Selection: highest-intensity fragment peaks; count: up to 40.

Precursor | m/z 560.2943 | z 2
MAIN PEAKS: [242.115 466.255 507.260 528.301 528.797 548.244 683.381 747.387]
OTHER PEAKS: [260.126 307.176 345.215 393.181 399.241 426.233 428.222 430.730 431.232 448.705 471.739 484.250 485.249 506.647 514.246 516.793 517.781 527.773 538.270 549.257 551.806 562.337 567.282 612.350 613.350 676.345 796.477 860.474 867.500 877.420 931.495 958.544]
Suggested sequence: STALAKPQ(deam)M(ox)R
Confidence in the match: 0.90
Modifications: deamidation on Q8 and oxidation on M9
Elemental formula: C46H82N14O16S
Calculated mass: 1118.5754 Da
Precursor error: -1.2 ppm
Share of listed intensity explained: 36%
Bonds covered: 5 of 9
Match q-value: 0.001
Protein: Cytochrome c oxidase subunit 6C (COX6C, P04038)
Location: 2-11
Taxon: Bos taurus
Precursor neutral mass: 1118.574 Da
Annotation: {"548.244": "y4", "466.255": "y8++", "683.381": "y6-CH4SO", "747.387": "y6", "242.115": "b3-H2O", "260.126": "b3", "676.345": "y5", "931.495": "y8", "484.250": "y4-CH4SO", "426.233": "b5-H2O", "860.474": "y7", "430.730": "y7++", "612.350": "y5-CH4SO", "867.500": "y8-CH4SO"}

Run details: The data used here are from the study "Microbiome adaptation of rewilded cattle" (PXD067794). The sample was obtained from Bos taurus. Sample conditions: material: feces; setting: rewilded free-ranging herd, forest and coastal foraging; extract: microbial cell protein, in-gel tryptic digest. Protease for the digest: trypsin. The mass spectrometer was timsTOF Pro.